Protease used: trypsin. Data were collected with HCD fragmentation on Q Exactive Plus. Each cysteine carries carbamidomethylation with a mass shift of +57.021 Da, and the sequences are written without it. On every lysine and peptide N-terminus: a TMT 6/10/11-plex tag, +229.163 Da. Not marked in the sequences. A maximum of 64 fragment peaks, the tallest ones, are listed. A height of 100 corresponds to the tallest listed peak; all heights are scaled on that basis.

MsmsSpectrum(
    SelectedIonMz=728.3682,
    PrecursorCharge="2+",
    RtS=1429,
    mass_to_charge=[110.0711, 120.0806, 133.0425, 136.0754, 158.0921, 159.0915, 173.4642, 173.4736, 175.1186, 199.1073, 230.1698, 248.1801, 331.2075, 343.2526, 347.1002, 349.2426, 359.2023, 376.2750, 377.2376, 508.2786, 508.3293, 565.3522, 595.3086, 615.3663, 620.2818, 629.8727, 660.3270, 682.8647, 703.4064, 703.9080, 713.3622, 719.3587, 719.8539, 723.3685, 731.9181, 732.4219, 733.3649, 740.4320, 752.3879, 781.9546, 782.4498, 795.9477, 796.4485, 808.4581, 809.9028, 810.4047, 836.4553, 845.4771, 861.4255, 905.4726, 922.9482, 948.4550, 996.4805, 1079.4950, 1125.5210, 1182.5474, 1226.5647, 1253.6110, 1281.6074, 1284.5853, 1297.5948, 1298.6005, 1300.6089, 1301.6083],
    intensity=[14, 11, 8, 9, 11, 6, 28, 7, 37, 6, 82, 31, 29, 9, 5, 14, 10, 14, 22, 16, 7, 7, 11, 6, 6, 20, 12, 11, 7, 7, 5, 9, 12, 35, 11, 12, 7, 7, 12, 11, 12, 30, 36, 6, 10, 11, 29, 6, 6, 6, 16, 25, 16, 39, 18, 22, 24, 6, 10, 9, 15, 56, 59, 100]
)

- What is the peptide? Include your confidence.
  FMSQLCEGVR (99%)

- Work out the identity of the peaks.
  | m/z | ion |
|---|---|
| 120.0806 | imm(F) |
| 133.0425 | imm(C(cam)) |
| 158.0921 | y1-NH3 |
| 175.1186 | y1 |
| 230.1698 | whole tag |
| 331.2075 | y3 |
| 347.1002 | int. CEG |
| 349.2426 | a1 |
| 377.2376 | b1 |
| 508.2786 | b2 |
| 595.3086 | b3 |
| 620.2818 | y5 |
| 719.3587 | precursor-H2O^2 |
| 719.8539 | precursor-NH3^2 |
| 723.3685 | b4 |
| 733.3649 | y6 |
| 808.4581 | a5 |
| 836.4553 | b5 |
| 861.4255 | y7 |
| 948.4550 | y8 |
| 996.4805 | b6 |
| 1079.4950 | y9 |
| 1125.5210 | b7 |
| 1182.5474 | b8 |
| 1281.6074 | b9 |

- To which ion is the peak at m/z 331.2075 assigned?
  m/z 331.2075 corresponds to y3, i.e. the last 3 residues (GVR), charge 1+.